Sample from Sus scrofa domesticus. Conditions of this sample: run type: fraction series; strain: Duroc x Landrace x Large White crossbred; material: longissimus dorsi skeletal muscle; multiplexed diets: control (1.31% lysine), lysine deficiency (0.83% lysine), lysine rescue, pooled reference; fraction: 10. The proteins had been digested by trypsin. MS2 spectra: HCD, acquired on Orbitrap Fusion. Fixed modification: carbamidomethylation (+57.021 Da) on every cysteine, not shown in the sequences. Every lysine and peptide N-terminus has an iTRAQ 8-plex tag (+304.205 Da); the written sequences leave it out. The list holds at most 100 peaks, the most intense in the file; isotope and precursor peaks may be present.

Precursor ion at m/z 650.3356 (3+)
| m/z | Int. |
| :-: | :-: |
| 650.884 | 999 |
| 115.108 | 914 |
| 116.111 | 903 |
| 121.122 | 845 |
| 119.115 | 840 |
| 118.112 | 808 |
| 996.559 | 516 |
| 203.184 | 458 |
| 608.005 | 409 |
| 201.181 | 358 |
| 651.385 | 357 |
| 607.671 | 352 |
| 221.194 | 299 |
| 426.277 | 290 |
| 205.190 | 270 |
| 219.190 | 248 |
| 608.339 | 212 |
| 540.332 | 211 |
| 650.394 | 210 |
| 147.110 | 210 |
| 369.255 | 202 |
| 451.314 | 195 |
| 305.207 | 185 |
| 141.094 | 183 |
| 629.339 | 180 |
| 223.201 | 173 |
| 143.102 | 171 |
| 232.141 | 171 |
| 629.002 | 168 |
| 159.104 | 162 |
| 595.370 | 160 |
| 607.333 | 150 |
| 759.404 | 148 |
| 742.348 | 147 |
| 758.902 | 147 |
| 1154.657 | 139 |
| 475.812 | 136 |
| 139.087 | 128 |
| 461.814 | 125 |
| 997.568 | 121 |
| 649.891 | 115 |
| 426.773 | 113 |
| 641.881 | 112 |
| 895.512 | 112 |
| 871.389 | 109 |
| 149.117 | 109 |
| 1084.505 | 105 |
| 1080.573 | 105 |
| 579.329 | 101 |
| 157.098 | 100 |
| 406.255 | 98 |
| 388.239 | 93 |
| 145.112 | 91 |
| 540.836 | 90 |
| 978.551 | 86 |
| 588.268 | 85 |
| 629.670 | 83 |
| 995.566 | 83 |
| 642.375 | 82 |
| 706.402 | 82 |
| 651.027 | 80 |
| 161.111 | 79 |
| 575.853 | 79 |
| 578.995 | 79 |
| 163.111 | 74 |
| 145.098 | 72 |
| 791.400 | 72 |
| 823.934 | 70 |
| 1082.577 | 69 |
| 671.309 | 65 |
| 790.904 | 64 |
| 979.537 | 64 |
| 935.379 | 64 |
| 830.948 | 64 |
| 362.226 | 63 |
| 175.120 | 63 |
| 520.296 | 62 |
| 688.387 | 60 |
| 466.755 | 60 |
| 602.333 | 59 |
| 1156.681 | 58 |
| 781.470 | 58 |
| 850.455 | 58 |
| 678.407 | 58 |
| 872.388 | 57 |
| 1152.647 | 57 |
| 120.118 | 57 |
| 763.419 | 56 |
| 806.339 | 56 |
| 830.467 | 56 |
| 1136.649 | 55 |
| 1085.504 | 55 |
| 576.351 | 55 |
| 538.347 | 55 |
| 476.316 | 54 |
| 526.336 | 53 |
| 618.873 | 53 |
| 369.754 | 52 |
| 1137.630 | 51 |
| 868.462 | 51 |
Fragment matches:
ion	m/z
y1	175.120
y2	232.141
b1 2+	369.255
b2 2+	426.277
b3 2+	475.812
b4 2+	540.332
b5 2+	575.853
y6-CH4SO	588.268
y8-CH4SO	806.339
y9-CH4SO	935.379
parent-CH4SO 3+	629.002
reporter	115.108
reporter	116.111
reporter	118.112
reporter	119.115
reporter	120.118
reporter	121.122
b1 2+ 13C	369.754
b3 2+ 13C	476.316
b4 2+ 13C	540.836
b5 2+ 13C	576.351
parent-CH4SO 3+ 13C	629.339
parent-CH4SO 3+ 13C2	629.670
Peptide matches: {"KNVEAM[+15.9949]SGM[+15.9949]EGR": 0.90}
Elemental formula: C65[13C]14H137N23[15N]2O27S2 | Calculated mass: 1947.9968 Da | Observed mass: 1947.985 Da | Order not shown by the fragments: M6-E10